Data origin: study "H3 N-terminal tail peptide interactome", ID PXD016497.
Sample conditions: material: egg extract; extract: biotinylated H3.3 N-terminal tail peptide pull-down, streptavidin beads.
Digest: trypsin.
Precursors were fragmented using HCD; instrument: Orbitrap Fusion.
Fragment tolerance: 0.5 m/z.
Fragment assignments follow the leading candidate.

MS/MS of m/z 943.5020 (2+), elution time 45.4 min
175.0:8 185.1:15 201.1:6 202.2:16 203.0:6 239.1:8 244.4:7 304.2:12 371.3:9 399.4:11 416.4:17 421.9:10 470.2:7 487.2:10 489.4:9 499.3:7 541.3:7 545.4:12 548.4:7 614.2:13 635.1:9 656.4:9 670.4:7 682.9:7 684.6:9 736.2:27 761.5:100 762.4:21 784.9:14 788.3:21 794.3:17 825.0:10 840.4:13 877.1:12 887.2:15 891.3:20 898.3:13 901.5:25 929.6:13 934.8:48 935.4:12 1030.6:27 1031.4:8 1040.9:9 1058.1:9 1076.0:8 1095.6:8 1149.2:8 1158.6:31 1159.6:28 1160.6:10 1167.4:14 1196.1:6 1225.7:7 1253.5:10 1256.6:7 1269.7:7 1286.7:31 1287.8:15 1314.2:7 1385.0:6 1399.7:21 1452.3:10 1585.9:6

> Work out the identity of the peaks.
175.0 (y1+ +R) | 304.2 (y2+ +E) | 545.4 (y4+ +LK) | 788.3 (y6+ +NE) | 901.5 (y7+ +I) | 1030.6 (y8+ +E) | 1158.6 (y9+ +K) | 1286.7 (y10+ +Q) | 1399.7 (y11+ +L) | 736.2 (y12++ +A) | 1585.9 (y13+ +D) | 202.2 (b2+ +SN) | 416.4 (b4+ +VD) | 487.2 (b5+ +A) | 656.4 (y5-H2O+) | 1269.7 (y10-NH3+) | 635.1 (y10-H2O++) | 185.1 (b2-NH3+) | 470.2 (b5-NH3+) | 934.8 (precursor-H2O++) | 1031.4 (y8+ M+1) | 1159.6 (y9+ M+1) | 1287.8 (y10+ M+1)

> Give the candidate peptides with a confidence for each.
SNVDALQKEINELKER
Conf.: firm

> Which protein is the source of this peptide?
GB1/RHD3-type G domain-containing protein (Q6DCG7), residues 567 to 582.